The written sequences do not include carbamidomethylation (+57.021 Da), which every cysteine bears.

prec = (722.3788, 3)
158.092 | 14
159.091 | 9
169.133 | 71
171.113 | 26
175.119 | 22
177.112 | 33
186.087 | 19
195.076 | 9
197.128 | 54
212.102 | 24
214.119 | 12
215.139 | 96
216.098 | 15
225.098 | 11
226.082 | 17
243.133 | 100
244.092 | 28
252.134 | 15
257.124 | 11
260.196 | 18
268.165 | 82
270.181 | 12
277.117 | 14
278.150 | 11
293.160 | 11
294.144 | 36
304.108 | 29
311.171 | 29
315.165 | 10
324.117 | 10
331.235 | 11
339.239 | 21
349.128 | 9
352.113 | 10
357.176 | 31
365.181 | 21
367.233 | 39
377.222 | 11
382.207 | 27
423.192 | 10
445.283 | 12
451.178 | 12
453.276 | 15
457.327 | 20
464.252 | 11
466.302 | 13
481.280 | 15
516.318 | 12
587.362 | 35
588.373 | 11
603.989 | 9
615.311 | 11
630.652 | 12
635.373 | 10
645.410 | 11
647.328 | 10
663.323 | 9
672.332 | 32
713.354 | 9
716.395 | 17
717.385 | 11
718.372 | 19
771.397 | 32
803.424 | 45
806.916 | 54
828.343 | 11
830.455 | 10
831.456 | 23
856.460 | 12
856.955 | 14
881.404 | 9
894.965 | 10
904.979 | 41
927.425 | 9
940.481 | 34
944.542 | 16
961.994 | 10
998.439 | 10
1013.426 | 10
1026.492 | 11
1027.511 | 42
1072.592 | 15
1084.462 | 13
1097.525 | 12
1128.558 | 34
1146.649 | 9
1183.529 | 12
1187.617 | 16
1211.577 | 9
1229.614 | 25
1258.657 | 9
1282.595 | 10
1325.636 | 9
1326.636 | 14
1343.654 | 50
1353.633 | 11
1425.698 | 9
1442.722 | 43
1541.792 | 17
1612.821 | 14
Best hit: IENPVAVVNTTSHSEAANALK [high]
Modified residues: none
Molecular formula: C92H153N27O33
Calculated monoisotopic mass: 2164.1124 Da
Matched intensity: 66%
Cleavages seen: 17 of 20
Neutral mass: 2164.115 Da
Order taken from the database: I1-E2, E15-A16, L20-K21
Fragment matches: 243.13 = b2, 215.14 = a2, 268.17 = int. PVA, 169.13 = int. PV-CO, 806.92 = y16^2, 197.13 = int. PV, 1343.65 = y13, 803.42 = y8, 1442.72 = y14, 1027.51 = y10, 904.98 = y18^2, 367.23 = int. PVAV, 1128.56 = y11, 940.48 = y9, 771.40 = y15^2, 672.33 = y13^2, 357.18 = b3, 311.17 = int. NPV, 244.09 = int. EN, 382.21 = int. NPVA, 171.11 = int. VA, 1229.61 = y12, 212.10 = int. NP, 186.09 = int. AN, 260.20 = y2, 716.40 = y7, 226.08 = int. EN-H2O, 1541.79 = y15, 216.10 = int. NT, 1612.82 = y16, 1326.64 = y13-NH3, 856.96 = y17^2+i, 158.09 = int. AN-CO, 466.30 = int. PVAVV, 270.18 = int. VAV, 445.28 = y4, 214.12 = int. VN, 516.32 = y5, 856.46 = y17^2, 331.24 = y3, 225.10 = int. SH, 257.12 = int. AAN, 615.31 = y12^2, 315.17 = int. VNT, 961.99 = y19^2, 1425.70 = y14-NH3, 1325.64 = y13-H2O, 713.35 = y14-NH3^2, 663.32 = y13-H2O^2

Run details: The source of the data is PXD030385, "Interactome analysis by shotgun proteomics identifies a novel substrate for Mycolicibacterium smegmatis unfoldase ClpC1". Sample organism: Mycolicibacterium smegmatis MC2 155. Sample details: strain: MC2155; treatment: anti-FLAG co-immunoprecipitation. Protein digestion was performed with trypsin. Analysis was carried out on Q Exactive.